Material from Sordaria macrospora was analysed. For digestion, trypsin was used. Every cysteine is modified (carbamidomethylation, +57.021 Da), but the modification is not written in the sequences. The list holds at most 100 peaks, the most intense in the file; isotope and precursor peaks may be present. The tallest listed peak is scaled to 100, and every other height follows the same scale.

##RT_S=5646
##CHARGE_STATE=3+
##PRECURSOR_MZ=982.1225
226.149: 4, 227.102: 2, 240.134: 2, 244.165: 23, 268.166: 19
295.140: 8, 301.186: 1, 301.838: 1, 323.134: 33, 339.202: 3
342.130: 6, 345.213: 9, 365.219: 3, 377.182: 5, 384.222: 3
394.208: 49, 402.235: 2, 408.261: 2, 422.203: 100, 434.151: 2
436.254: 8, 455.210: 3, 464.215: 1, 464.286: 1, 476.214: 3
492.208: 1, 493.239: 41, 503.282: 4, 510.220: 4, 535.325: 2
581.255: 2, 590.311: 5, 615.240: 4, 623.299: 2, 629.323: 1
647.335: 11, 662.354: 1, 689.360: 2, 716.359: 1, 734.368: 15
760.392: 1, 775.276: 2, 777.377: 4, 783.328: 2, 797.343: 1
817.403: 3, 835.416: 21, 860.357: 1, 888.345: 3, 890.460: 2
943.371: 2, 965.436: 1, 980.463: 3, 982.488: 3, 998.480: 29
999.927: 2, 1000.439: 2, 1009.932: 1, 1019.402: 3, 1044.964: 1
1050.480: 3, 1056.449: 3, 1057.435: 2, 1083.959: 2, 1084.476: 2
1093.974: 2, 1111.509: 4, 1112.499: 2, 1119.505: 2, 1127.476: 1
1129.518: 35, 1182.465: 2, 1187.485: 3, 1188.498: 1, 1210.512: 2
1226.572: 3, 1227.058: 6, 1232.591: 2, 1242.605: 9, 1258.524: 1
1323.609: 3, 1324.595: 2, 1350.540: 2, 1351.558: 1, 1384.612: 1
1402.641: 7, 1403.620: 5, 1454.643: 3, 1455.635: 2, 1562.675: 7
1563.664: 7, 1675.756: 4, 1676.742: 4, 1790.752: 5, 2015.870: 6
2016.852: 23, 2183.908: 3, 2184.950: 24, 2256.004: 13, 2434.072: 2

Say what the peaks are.
244.165: y(2) | 345.213: y(3) | 402.235: y(4) | 503.282: y(5) | 590.311: y(6) | 647.335: y(7) | 734.368: y(8) | 835.416: y(9) | 998.480: y(10) | 1129.518: y(11) | 1242.605: y(12) | 1402.641: y(13) | 1562.675: y(14) | 1675.756: y(15) | 2016.852: y(18) | 2184.950: y(20) | 2256.004: y(21) | 1226.572: y(23)++ | 323.134: b(3) | 422.203: b(4) | 493.239: b(5) | 689.360: b(7) | 760.392: b(8) | 384.222: y(4)-H2O | 629.323: y(7)-H2O | 716.359: y(8)-H2O | 817.403: y(9)-H2O | 980.463: y(10)-H2O | 1111.509: y(11)-H2O | 1112.499: y(11)-NH3 | 1384.612: y(13)-H2O | 999.927: y(18)-H2O++ | 1084.476: y(20)-NH3++ | 1119.505: y(21)-H2O++ | 476.214: b(5)-NH3 | 295.140: a(3) | 394.208: a(4) | 227.102: PE internal | 240.134: APA internal | 268.166: PVA internal | 339.202: APVA internal | 342.130: PED internal | 365.219: PVAP internal | 434.151: LCC internal | 436.254: PVAPA internal | 455.210: PEDL internal | 464.286: PVAPV internal | 510.220: PAPED internal | 535.325: PVAPVA internal | 615.240: PEDLC internal | 623.299: PAPEDL internal | 775.276: PEDLCC internal

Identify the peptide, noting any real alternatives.
* [-17.0265]-QNPVAPVAPAPEDLCCIMYTSGSTGTPK 99%

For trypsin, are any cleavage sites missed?
No missed sites.

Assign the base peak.
mz=422.203; ion=b(4); description=the first 4 residues (QNPV), charge 1+